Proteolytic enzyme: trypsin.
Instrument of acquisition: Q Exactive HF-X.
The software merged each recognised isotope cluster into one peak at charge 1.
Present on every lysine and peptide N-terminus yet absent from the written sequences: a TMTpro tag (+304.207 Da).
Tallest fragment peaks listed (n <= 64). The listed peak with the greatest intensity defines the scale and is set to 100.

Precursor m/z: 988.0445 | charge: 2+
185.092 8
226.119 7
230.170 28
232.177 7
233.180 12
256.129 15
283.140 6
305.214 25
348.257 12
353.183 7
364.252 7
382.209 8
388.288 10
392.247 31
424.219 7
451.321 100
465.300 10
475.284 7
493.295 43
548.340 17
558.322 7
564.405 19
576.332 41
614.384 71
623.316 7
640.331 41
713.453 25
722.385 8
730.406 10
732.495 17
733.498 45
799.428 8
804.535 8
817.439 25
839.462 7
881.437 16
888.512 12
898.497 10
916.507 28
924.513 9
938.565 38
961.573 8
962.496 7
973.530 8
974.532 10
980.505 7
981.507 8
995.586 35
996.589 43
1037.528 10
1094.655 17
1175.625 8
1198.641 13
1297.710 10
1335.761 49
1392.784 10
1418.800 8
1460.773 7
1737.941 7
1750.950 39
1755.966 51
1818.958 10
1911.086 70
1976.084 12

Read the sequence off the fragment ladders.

Given a precursor m/z of 988.0445 and a charge of 2+, the neutral mass equals 1974.074 Da.

Reading from the C-terminal end, the y series starts at water plus a proton (19.018):
y1 451.321: +432.303 = K(+304.21)
y2 614.384: +163.063 = Y
y3 713.453: +99.069 = V
y5 938.565: +225.112 = possibly P + Q (order not shown)
y6 995.586: +57.021 = G
y7 1094.655: +99.069 = V
y? 1335.761: +241.106 = an unread stretch
Subtracting the last y ion from MH+: 639.32 = an unread stretch

Reading from the N-terminal end, the b series starts at a proton (1.007):
b1 392.247: +391.240 = S with the terminal +304.21
b2 493.295: +101.048 = T
b3 640.331: +147.036 = M(+15.99)
b? 881.437: +241.106 = an unread stretch
b? 980.505: +99.068 = V
b? 1037.528: +57.023 = G

From these steps alone: STM(ox)[241.106]VG[225.112]VYK.

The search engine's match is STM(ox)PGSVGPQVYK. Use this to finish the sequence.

241.106 Da is PGS, whose residues add up to 241.106.
225.112 Da is PQ, whose residues add up to 225.111.
Calculated mass 1974.074 Da; observed 1974.074 Da.

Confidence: secure, 99%
Ions assigned: y1 (451.321), y2 (614.384), y3 (713.453), y5 (938.565), y6 (995.586), y7 (1094.655), y10 (1335.761), b1 (392.247), b2 (493.295), b3 (640.331), b6 (881.437), b7 (980.505), b8 (1037.528), y11-64 (1418.800), b2-18 (475.284), b3-64 (576.332), b5-64 (730.406), b6-64 (817.439), b7-64 (916.507), b7-18 (962.496), b8-64 (973.530), b10-64 (1198.641), b11-64 (1297.710), b12-64 (1460.773), a1 (364.252), a2 (465.300), int(PQ) (226.119), int(GPQ) (283.140), int(VGPQ) (382.209), cleaved tag (305.214), y6 13C (996.589)